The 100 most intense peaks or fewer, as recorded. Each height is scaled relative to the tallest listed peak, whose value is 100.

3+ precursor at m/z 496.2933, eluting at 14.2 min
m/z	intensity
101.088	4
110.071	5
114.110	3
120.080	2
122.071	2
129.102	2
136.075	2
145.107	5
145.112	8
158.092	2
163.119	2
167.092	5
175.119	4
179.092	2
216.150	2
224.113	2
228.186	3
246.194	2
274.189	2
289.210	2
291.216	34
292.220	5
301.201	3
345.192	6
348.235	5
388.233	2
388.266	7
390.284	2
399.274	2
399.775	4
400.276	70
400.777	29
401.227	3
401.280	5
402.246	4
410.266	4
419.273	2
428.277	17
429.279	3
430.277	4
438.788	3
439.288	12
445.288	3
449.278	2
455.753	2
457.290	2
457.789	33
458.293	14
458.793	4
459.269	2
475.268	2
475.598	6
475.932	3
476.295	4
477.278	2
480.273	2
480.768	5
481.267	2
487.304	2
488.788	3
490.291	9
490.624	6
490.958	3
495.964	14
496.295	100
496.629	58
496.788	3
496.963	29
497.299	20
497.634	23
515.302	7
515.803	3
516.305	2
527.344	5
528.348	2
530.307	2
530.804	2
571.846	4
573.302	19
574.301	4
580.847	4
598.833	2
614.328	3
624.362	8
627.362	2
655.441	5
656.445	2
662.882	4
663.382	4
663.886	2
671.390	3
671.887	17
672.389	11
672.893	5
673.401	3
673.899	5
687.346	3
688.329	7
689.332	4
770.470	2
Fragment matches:
y1: 291.216
y2: 428.277
y3: 527.344
y4^2: 400.276
y5^2: 457.789
y6^2: 515.302
y7^2: 571.846
b1: 216.150
b2: 345.192
b4: 573.302
b5: 688.329
b6^2: 480.768
b7^2: 530.307
b8^2: 598.833
y1-NH3: 274.189
y2-H2O: 410.266
y5-NH3^2: 449.278
y8-H2O^2: 627.362
a3: 430.277
precursor-H2O^3: 490.291
precursor^3: 496.295
int(DK(+144.10)): 388.233
int(DK(+144.10)V): 487.304
int(DK(+144.10)VH): 624.362
H immonium: 110.071
reporter ion: 114.110
y1 M+1: 292.220
y4^2 M+1: 400.777
y4^2 M+2: 401.280
y2 M+1: 429.279
y5^2 M+1: 458.293
y5^2 M+2: 458.793
b6^2 M+1: 481.267
precursor-H2O^3 M+1: 490.624
precursor-H2O^3 M+2: 490.958
precursor^3 M+1: 496.629
precursor^3 M+2: 496.963
precursor^3 M+3: 497.299
y6^2 M+1: 515.803
y6^2 M+2: 516.305
y3 M+1: 528.348
b7^2 M+1: 530.804
b4 M+1: 574.301
b5 M+1: 689.332
Candidates, best first:
#1 (+144.10)-AELN(+0.98)DK(+144.10)VHK(+144.10), probability 99%
Calculated mass: 1485.8517 Da
Error: +4.3 ppm
Explained intensity: 70%
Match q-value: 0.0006
Protein's organism: Homo sapiens
Order not fixed by the main ion series: none

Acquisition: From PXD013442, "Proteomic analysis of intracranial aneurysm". The sample material stems from Homo sapiens. Digestion was done with trypsin. The mass spectrometer used was LTQ Orbitrap, with HCD as the fragmentation method.